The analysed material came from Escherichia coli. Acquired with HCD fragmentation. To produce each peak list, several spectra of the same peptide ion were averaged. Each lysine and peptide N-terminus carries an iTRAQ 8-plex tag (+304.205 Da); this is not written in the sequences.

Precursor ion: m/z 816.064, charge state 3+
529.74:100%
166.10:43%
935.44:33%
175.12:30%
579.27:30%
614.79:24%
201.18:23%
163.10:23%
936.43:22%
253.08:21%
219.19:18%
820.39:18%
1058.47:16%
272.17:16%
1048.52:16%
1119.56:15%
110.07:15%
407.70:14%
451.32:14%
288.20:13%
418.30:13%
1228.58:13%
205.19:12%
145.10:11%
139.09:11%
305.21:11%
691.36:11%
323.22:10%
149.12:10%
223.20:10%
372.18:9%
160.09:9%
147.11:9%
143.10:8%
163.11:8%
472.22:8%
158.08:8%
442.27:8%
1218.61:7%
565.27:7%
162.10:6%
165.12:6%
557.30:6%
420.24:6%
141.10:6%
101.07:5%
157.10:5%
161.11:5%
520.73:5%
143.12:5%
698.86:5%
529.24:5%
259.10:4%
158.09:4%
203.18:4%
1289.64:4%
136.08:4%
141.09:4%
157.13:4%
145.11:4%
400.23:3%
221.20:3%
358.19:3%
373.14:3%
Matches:
* HDGEAEDVAVALN[Deamidated]EQYQPR (0.99)
Modified residues: deamidation on N13; Chemical formula: C97[13C]7H160N29[15N]O38; Theoretical neutral mass: 2445.1715 Da; Intensity explained: 56%; Backbone bonds with an ion: 16 of 18; Protein: Glycine--tRNA ligase beta subunit (glyS, P00961); Protein's organism: Escherichia coli; Order not shown by the fragments: G3-E4, Q15-Y16
Marked peaks: 101.07 immonium Q, 110.07 immonium H, 136.08 immonium Y, 158.09 y1-NH3, 175.12 y1, 272.17 y2, 305.21 cleaved tag, 372.18 b4++, 373.14 int. N[Deamidated]EQ, 400.23 y3, 407.70 b5++, 442.27 b1, 472.22 b6++, 520.73 b7-H2O++, 529.74 b7++, 557.30 b2, 579.27 b8++, 614.79 b9++, 691.36 y5, 820.39 y6, 935.44 y7, 936.43 y7 isotope, 1048.52 y8, 1058.47 b7, 1119.56 y9, 1218.61 y10, 1228.58 b9, 1289.64 y11